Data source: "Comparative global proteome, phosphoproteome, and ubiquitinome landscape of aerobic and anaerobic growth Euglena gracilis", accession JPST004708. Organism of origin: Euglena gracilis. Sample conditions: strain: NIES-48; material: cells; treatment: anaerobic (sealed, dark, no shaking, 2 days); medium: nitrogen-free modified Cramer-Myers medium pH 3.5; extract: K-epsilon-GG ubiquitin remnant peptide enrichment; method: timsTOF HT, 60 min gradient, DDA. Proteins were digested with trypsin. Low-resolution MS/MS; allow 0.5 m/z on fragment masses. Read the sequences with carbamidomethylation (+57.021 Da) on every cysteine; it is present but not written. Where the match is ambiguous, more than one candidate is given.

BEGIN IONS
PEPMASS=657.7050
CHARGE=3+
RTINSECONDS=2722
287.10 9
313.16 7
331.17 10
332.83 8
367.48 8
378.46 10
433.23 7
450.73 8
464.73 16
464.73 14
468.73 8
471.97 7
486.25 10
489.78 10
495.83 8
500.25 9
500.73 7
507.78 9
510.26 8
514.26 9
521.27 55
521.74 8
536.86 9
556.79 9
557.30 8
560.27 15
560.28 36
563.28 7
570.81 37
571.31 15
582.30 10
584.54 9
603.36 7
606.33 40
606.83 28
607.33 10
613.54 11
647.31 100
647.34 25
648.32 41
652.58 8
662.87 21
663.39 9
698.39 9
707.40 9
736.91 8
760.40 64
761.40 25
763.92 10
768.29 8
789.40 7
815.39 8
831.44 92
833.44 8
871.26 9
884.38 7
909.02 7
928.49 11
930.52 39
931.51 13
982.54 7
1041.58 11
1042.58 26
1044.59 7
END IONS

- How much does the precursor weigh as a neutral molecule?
  From (m/z − 1.00728) × 3 we get 1970.093 Da.

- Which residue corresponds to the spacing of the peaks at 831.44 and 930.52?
  The residue matching the gap of 99.08 is valine (V), residue mass 99.07.

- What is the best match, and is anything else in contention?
  MKHIAAYLLVALSGATPSK, 99%

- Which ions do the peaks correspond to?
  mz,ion
331.17,y3
560.28,y6
647.31,y7
760.40,y8
831.44,y9
930.52,y10
510.26,b4
815.39,b7
928.49,b8
464.73,b8^2
1041.58,b9
521.27,b9^2
570.81,b10^2
606.33,b11^2
662.87,b12^2
313.16,y3-H2O
486.25,y5-NH3
563.28,b5-H2O
761.40,y8 13C
931.51,y10 13C

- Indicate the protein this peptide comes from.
  60S large subunit ribosomal protein P2 (A0A7L5NVS3), residues 1 to 19.